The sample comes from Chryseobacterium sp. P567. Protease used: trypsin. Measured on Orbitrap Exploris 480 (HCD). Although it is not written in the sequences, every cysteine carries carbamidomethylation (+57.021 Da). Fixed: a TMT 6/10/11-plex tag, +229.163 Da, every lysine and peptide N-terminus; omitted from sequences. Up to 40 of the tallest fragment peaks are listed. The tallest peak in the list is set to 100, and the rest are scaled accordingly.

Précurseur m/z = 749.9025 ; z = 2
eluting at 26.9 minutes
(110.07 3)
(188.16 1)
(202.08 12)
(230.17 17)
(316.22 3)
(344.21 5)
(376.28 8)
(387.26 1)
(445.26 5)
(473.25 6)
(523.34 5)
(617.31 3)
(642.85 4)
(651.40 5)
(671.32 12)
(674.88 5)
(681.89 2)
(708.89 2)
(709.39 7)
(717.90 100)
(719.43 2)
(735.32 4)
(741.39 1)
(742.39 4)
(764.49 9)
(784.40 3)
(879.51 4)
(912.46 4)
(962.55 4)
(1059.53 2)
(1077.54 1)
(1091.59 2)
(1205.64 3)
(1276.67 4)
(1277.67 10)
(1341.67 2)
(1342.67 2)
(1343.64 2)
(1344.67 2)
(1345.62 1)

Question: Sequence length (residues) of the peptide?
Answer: The peptide has 8 residues.

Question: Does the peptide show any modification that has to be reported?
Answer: Yes, this peptide carries oxidation on M3.

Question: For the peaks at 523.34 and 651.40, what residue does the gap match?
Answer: The gap equals 128.06 and corresponds to glutamine (Q), which has a residue mass of 128.06.

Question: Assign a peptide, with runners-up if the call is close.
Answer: NEM(ox)DIQFK - high

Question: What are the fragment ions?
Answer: 230.17 is whole tag | 316.22 is a(1) | 344.21 is b(1) | 376.28 is y(1) | 445.26 is a(2) | 473.25 is b(2) | 523.34 is y(2) | 651.40 is y(3) | 671.32 is b(4)-CH4SO | 717.90 is p-CH4SO 2+ | 735.32 is b(4) | 741.39 is p-NH3 2+ | 764.49 is y(4) | 784.40 is b(5)-CH4SO | 879.51 is y(5) | 912.46 is b(6)-CH4SO | 962.55 is y(6)-CH4SO | 1059.53 is b(7)-CH4SO | 1091.59 is y(7)-CH4SO

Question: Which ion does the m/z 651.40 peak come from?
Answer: m/z 651.40 corresponds to y(3), i.e. the last 3 residues (QFK), charge 1+.

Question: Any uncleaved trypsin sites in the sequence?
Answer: Zero missed sites.

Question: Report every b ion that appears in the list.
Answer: b1, b2 and b4.

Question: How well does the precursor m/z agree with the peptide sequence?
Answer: The theoretical m/z is 749.9024, which gives an error of +0.1 ppm.